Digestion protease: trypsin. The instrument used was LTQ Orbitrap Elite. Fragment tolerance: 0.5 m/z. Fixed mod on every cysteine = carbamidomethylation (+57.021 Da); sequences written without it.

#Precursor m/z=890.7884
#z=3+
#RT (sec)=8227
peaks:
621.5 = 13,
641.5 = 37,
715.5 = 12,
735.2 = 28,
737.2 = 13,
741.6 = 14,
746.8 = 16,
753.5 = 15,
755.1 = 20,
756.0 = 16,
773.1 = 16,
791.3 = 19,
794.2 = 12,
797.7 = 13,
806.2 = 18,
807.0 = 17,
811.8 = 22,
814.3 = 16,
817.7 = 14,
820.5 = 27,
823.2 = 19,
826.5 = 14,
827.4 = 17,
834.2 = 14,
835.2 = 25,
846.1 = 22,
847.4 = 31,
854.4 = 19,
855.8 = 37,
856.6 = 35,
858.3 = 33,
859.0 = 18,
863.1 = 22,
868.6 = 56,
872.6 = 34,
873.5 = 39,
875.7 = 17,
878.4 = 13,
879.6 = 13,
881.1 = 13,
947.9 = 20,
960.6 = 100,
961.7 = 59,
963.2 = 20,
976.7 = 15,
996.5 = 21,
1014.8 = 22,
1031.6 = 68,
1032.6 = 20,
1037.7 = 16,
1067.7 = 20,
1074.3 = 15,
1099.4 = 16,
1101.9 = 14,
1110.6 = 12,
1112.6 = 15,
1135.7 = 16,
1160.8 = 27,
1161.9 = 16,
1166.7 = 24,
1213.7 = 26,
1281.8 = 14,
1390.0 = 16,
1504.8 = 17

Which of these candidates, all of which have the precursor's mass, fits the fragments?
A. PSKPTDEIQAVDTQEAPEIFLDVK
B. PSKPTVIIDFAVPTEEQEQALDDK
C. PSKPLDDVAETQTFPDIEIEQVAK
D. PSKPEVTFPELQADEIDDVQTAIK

Choose A, PSKPTDEIQAVDTQEAPEIFLDVK. Match counts for b and y ions: 18 for A, 1 for B, 6 for C and 2 for D.

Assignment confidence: near certain
Fragment ions:
* 621.5 = y5
* 641.5 = b12 2+
* 820.5 = b15 2+
* 855.8 = b16 2+
* 868.6 = b8
* 960.6 = y8
* 961.7 = y8 isotope
* 996.5 = b9
* 1031.6 = y9
* 1032.6 = y9 isotope
* 1067.7 = b10
* 1099.4 = b20 2+
* 1160.8 = y10
* 1161.9 = y10 isotope
* 1166.7 = b11
* 1281.8 = b12
* 1390.0 = y12
* 1504.8 = y13